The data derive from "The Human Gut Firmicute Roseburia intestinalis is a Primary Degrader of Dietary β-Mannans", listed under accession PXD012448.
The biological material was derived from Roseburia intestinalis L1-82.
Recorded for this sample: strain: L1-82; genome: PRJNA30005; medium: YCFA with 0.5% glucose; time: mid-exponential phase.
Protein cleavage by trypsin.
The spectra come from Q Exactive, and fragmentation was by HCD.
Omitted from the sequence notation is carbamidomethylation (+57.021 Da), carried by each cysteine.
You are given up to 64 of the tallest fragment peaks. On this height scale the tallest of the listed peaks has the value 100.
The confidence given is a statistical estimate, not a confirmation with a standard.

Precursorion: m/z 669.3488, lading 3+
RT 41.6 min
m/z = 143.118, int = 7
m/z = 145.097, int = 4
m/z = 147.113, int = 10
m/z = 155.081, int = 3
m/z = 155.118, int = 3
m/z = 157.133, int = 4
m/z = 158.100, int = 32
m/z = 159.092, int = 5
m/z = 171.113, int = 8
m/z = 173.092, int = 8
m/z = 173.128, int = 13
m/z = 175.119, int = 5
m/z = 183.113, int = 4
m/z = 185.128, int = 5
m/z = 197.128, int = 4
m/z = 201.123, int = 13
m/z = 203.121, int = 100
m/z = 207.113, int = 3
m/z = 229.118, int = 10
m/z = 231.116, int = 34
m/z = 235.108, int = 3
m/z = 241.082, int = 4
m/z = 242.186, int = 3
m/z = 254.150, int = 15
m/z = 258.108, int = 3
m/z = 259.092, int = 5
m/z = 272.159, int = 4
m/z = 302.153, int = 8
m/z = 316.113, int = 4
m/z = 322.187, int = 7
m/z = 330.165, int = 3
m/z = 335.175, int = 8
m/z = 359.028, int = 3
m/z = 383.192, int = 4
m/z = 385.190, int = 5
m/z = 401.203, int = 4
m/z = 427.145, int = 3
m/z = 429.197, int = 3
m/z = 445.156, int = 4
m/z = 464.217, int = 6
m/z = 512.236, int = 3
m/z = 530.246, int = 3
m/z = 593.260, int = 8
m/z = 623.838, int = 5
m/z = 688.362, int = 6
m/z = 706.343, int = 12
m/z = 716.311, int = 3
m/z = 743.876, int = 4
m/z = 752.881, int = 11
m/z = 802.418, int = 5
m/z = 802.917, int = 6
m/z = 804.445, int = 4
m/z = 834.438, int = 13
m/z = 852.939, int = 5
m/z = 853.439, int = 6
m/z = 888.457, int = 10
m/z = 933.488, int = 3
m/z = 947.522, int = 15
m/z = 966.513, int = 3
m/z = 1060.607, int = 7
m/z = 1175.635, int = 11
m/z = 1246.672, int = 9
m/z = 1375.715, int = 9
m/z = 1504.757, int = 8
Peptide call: MVATVEEADILKIEEGMK
ID confidence: near certain
Modified residues: none
Chemical formula: C86H148N20O30S2
Precursor error: +6.7 ppm
Matched intensity: 81%
Backbone bonds with an ion: 15 of 17
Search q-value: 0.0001
From protein: Efflux system component YknX (yknX_2, C7GAC9)
Organism: Roseburia intestinalis
Measured neutral mass: 2005.025 Da
Residues the ladder does not order: M1-V2, G16-M17
Explained peaks:
147.113,y1
335.175,y3
464.217,y4
593.260,y5
706.343,y6
834.438,y7
947.522,y8
1060.607,y9
1175.635,y10
1246.672,y11
623.838,y11(2+)
1375.715,y12
688.362,y12(2+)
1504.757,y13
752.881,y13(2+)
802.418,y14(2+)
852.939,y15(2+)
888.457,y16(2+)
231.116,b2
302.153,b3
743.876,y13-H2O(2+)
385.190,b4-H2O
203.121,a2
143.118,internal VA-CO
145.097,internal AT-CO
155.081,internal AT-H2O
171.113,internal VA
173.092,internal AT
173.128,internal TV-CO
183.113,internal TV-H2O
201.123,internal TV
229.118,internal VE
241.082,internal EE-H2O
242.186,internal LK
254.150,internal VAT-H2O
259.092,internal EE
272.159,internal VAT
316.113,internal EAD
330.165,internal TVE
401.203,internal ATVE
429.197,internal VEEA
445.156,internal EEAD
802.917,y14(2+)+i
853.439,y15(2+)+i